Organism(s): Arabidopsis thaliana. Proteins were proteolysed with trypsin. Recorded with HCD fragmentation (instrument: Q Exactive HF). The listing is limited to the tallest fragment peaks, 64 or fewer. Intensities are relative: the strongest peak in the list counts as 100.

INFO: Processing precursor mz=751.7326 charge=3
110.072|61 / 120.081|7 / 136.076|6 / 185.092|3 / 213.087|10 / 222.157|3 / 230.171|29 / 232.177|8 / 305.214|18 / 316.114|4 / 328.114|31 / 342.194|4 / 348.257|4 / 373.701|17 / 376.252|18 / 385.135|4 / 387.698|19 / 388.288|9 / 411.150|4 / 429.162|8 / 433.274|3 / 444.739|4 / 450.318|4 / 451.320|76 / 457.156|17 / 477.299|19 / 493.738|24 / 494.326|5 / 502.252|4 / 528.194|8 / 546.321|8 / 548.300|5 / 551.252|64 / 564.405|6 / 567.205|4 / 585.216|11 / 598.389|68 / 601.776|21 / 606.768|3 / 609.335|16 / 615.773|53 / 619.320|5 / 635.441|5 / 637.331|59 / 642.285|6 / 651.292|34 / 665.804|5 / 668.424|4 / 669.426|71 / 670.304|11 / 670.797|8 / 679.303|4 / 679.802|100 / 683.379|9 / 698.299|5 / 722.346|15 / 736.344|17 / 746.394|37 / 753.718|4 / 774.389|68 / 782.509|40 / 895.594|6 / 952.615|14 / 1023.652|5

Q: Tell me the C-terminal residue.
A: K, lysine.

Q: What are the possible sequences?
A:
1. [TMTpro]-ATC[Carbamidomethyl]HPDDEAGLLAFK[TMTpro] [confident, 99%]

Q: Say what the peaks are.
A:
m/z 110.072: immonium H
m/z 120.081: immonium F
m/z 185.092: int. PD-CO
m/z 213.087: int. PD
m/z 305.214: tag ion
m/z 316.114: int. DEA
m/z 328.114: int. PDD
m/z 348.257: a1
m/z 376.252: b1
m/z 387.698: b4++
m/z 451.320: y1
m/z 457.156: int. PDDE
m/z 477.299: b2
m/z 493.738: b6++
m/z 528.194: int. PDDEA
m/z 551.252: b7++
m/z 585.216: int. PDDEAG
m/z 598.389: y2
m/z 606.768: b8-H2O++
m/z 609.335: a3
m/z 615.773: b8++
m/z 619.320: b3-H2O
m/z 637.331: b3
m/z 642.285: b9-H2O++
m/z 651.292: b9++
m/z 669.426: y3
m/z 670.797: b10-H2O++
m/z 679.802: b10++
m/z 736.344: b11++
m/z 746.394: a4
m/z 774.389: b4
m/z 782.509: y4
m/z 895.594: y5
m/z 952.615: y6
m/z 1023.652: y7

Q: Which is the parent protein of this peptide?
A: Uncharacterized protein T1E4.10 (T1E4.10, Q9FW49), residues 26 to 40 (other genes whose proteins hold it: 19).

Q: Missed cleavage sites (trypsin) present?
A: None present.